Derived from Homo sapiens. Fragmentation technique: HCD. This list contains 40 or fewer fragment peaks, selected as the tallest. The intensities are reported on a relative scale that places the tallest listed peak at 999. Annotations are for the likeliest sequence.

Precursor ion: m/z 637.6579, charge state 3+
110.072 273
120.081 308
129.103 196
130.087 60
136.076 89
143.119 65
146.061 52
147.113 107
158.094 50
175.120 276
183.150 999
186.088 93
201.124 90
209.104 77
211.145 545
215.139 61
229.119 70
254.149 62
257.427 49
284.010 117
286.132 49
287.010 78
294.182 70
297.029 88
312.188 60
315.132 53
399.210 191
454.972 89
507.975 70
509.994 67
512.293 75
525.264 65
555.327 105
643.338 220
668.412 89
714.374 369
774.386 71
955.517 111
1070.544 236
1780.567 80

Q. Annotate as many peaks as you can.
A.
175.120,y1 +R
399.210,y3 +SH
512.293,y4 +L
643.338,y5 +M
714.374,y6 +A
955.517,y8 +QI
1070.544,y9 +D
211.145,b2 +PL
158.094,y1-NH3
294.182,b3-H2O
183.150,a2
201.124,int. LS
215.139,int. LT
110.072,Imm-H
120.081,Imm-F

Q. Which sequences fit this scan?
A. PLTGSTFHDQIAMLSHR (prob. 99%)

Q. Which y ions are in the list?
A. y1, y3, y4, y5, y6, y8 and y9.

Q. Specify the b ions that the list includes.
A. b2.

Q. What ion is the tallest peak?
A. At m/z 183.150: a2, corresponding to the first 2 residues (PL), charge 1+, minus CO.

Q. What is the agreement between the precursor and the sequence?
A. Against the calculated m/z of 637.6562, the error is +2.6 ppm.